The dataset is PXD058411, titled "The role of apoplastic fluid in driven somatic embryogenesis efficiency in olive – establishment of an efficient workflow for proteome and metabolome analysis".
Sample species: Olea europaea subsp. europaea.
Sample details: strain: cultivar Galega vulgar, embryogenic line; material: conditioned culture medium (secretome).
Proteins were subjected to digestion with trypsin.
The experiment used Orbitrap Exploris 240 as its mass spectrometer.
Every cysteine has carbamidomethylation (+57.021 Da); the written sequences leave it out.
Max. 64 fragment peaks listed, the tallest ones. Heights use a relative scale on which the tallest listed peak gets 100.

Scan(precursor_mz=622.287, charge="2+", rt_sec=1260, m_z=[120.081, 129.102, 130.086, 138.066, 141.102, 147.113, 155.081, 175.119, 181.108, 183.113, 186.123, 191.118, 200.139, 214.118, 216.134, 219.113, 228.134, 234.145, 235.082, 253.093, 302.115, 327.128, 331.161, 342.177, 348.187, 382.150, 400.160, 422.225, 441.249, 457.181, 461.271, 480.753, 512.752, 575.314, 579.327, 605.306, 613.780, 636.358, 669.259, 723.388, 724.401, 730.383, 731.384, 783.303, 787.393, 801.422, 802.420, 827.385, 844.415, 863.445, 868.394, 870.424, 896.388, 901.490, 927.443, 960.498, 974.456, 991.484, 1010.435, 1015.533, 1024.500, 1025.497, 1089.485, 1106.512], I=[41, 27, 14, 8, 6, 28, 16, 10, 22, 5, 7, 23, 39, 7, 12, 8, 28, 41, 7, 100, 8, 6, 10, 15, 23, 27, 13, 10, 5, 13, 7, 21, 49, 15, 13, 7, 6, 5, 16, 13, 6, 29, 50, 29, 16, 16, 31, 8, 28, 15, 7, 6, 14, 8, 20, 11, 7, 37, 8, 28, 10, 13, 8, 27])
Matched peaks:
| m/z | ion |
|---|---|
| 147.11 | y1 |
| 234.15 | y2 |
| 348.19 | y3 |
| 461.27 | y4 |
| 575.31 | y5 |
| 787.39 | y7 |
| 844.42 | y8 |
| 991.48 | y9 |
| 1106.51 | y10 |
| 253.09 | b2 |
| 400.16 | b3 |
| 457.18 | b4 |
| 669.26 | b6 |
| 783.30 | b7 |
| 896.39 | b8 |
| 1010.44 | b9 |
| 129.10 | y1-H2O |
| 130.09 | y1-NH3 |
| 216.13 | y2-H2O |
| 331.16 | y3-NH3 |
| 827.39 | y8-NH3 |
| 974.46 | y9-NH3 |
| 1089.49 | y10-NH3 |
| 235.08 | b2-H2O |
| 382.15 | b3-H2O |
| 868.39 | a8 |
| 613.78 | precursor-NH3++ |
| 155.08 | internal GP |
| 200.14 | internal NL-CO |
| 228.13 | internal NL |
| 327.13 | internal PDN |
| 342.18 | internal NLN |
| 120.08 | immonium F |
Match: HDFGPDNLNSK
Assignment confidence: very strong, 99%
Formula: C53H78N16O19; Theoretical neutral mass: 1242.5629 Da; Organism: Olea europaea; Residues the ladder does not order: P5-D6